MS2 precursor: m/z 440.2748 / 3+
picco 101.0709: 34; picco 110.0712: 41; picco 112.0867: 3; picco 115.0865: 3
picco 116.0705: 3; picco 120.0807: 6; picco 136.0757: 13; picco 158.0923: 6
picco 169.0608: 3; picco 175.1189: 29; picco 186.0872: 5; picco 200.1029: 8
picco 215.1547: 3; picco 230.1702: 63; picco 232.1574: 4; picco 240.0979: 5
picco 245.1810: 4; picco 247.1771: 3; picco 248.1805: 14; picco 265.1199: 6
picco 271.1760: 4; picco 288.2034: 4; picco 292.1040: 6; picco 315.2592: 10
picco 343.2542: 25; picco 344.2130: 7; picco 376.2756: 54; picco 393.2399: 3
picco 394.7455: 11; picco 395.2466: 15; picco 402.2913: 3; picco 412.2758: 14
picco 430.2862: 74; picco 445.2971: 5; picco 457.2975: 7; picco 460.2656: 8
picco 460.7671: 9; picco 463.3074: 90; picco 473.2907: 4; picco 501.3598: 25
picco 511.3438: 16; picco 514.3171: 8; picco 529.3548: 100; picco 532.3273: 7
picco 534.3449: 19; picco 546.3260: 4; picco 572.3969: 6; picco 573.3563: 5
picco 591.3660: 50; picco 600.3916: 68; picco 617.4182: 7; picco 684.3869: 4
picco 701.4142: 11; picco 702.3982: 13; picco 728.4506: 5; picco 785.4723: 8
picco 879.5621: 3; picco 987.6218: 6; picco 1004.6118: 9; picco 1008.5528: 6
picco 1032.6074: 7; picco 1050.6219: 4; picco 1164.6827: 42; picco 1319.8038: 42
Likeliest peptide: [+229.1629]-ISVAQGASK[+229.1629]
Estimated confidence: confident
Modified residues: a TMT 6/10/11-plex tag on the N-terminus and a TMT 6/10/11-plex tag on K9
Precursor mass error: +0.3 ppm
Intensity explained: 66%
Bond coverage: 8 of 8
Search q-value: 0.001
Protein's organism: Homo sapiens
Observed mass: 1317.803 Da
Order not fixed by the main ion series: none
Fragment assignments: 529.3548 b3 | 463.3074 y2 | 430.2862 b2 | 600.3916 b4 | 230.1702 whole tag | 376.2756 y1 | 591.3660 y4 | 101.0709 immonium Q | 501.3598 a3 | 343.2542 b1 | 534.3449 y3 | 511.3438 b3-H2O | 412.2758 b2-H2O | 702.3982 y5-NH3 | 701.4142 y5-H2O | 315.2592 a1 | 785.4723 b6 | 200.1029 internal AQ | 158.0923 internal QG-CO | 572.3969 a4 | 728.4506 b5 | 445.2971 y2-H2O | 186.0872 internal QG | 573.3563 y4-H2O | 232.1574 y2²⁺ | 402.2913 a2

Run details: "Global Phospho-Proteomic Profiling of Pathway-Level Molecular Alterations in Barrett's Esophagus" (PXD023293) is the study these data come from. Sample organism: Homo sapiens. Recorded for this sample: material: esophageal biopsy; multiplexed: Barrett's esophagus, paired adjacent normal and non-Barrett's control biopsies. Cleavage enzyme: trypsin. The instrument in this experiment was Q Exactive HF-X. These are deconvoluted peaks, so an ion of higher charge, the precursor included, can appear at its 1+ m/z.